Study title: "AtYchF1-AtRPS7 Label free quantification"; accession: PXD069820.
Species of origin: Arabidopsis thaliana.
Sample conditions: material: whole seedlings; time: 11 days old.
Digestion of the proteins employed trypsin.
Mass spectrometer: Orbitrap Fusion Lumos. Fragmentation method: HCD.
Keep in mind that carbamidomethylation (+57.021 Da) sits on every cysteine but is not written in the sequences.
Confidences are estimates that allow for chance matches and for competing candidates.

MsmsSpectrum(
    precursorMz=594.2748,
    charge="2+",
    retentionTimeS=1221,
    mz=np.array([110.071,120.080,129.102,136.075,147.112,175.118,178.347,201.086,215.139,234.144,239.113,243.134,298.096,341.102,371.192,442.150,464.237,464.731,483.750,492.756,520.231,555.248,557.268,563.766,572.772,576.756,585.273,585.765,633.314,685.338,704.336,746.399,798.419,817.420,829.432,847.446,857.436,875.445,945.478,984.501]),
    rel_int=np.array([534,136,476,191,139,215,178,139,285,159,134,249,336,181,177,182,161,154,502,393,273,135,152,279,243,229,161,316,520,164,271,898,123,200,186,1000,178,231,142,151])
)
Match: [+43.0058]-CHTILNCAR
Reliability: 0.90
Chemical formula: C46H78N18O15S2; Calculated mass: 1186.5335 Da; Precursor mass error: +1.3 ppm; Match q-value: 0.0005; Precursor neutral mass: 1186.535 Da; Stretches of unproven order: N6-A8
Fragment matches:
175.118: y1
520.231: y4
633.314: y5
746.399: y6
847.446: y7
984.501: y8
492.756: y8 2+
341.102: b2
442.150: b3
829.432: y7-H2O
483.750: y8-H2O 2+
585.273: parent-H2O 2+
585.765: parent-NH3 2+
215.139: int(TI)
239.113: int(HT)
110.071: immonium H